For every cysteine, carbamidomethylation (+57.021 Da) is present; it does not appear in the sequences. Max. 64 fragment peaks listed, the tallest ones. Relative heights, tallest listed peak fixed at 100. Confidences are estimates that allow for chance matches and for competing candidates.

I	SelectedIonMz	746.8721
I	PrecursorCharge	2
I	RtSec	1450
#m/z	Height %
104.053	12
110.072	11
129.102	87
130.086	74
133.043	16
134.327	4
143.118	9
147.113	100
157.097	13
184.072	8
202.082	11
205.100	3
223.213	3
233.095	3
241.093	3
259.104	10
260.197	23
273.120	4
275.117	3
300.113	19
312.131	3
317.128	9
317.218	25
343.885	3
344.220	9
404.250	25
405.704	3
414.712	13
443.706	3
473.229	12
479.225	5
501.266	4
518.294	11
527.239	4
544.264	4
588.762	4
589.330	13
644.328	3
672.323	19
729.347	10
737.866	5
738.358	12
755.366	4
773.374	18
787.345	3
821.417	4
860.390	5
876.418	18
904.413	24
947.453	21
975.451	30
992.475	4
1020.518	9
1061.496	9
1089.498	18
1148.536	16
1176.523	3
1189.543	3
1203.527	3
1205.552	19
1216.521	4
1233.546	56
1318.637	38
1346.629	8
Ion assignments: 147.113 (y1 +K); 260.197 (y2 +I); 317.218 (y3 +G); 404.250 (y4 +S); 518.294 (y5 +N); 589.330 (y6 +A); 821.417 (y8 +TM); 1020.518 (y10 +AQ); 157.097 (b2 +GV); 317.128 (b3 +C); 473.229 (b4 +R); 544.264 (b5 +A); 672.323 (b6 +Q); 773.374 (b7 +T); 904.413 (b8 +M); 975.451 (b9 +A); 1089.498 (b10 +N); 1176.523 (b11 +S); 588.762 (b11++); 1233.546 (b12 +G); 1346.629 (b13 +I); 130.086 (y1-NH3); 501.266 (y5-NH3); 1318.637 (y12-H2O); 527.239 (b5-NH3); 755.366 (b7-H2O); 443.706 (b8-H2O++); 479.225 (b9-H2O++); 1216.521 (b12-NH3); 129.102 (a2); 644.328 (a6); 876.418 (a8); 947.453 (a9); 1061.496 (a10); 1148.536 (a11); 1205.552 (a12); 737.866 (precursor-H2O++); 738.358 (precursor-NH3++); 184.072 (int NS-H2O); 202.082 (int NS); 205.100 (int TM-CO); 233.095 (int TM); 241.093 (int NSG-H2O); 259.104 (int NSG); 273.120 (int ANS); 104.053 (immonium M); 133.043 (immonium C(cam))
Sequence: GVCRAQTMANSGIK, secure
Modified residues: only the fixed ones; Matched intensity: 88%; Cleavages seen: 12 of 13; Protein's organism: Mus musculus; Order not shown by the fragments: G1-V2

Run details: The material is from Mus musculus. The sample: fraction: SAX fraction pH 11. Protease for the digest: trypsin. For these spectra the fragmentation method was HCD.